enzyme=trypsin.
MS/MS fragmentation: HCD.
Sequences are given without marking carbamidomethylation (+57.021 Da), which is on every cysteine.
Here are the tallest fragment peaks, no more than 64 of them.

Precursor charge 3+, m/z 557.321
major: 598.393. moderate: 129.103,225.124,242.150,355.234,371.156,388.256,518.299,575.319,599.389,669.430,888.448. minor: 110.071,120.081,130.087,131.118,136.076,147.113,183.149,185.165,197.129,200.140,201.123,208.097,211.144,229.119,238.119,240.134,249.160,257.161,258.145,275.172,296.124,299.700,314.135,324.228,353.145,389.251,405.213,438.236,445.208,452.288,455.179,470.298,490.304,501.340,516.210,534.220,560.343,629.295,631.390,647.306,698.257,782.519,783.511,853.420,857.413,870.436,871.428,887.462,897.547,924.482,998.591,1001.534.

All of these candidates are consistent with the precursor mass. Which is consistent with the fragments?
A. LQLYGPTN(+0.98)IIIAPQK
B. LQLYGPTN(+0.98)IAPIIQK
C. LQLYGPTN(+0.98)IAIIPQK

Answer: B
Matched b and y ions per candidate: 12 for A, 16 for B and 14 for C.

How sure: near certain
Peak labels: 129.103 y1-H2O | 130.087 y1-NH3 | 136.076 imm Y | 147.113 y1 | 183.149 int. PI-CO | 201.123 int. N(+0.98)I-CO | 211.144 int. PI | 225.124 b2-NH3 | 229.119 int. N(+0.98)I | 242.150 b2 | 257.161 y2-H2O | 258.145 y2-NH3 | 275.172 y2 | 296.124 int. PTN(+0.98)-H2O | 299.700 y5++ | 314.135 int. PTN(+0.98) | 324.228 int. PII | 355.234 b3 | 371.156 int. GPTN(+0.98) | 388.256 y3 | 405.213 int. QLY | 452.288 int. PIIQ | 490.304 a4 | 501.340 y4 | 518.299 b4 | 575.319 b5 | 598.393 y5 | 669.430 y6 | 782.519 y7 | 870.436 b8-H2O | 871.428 b8-NH3 | 888.448 b8 | 897.547 y8 | 998.591 y9 | 1001.534 b9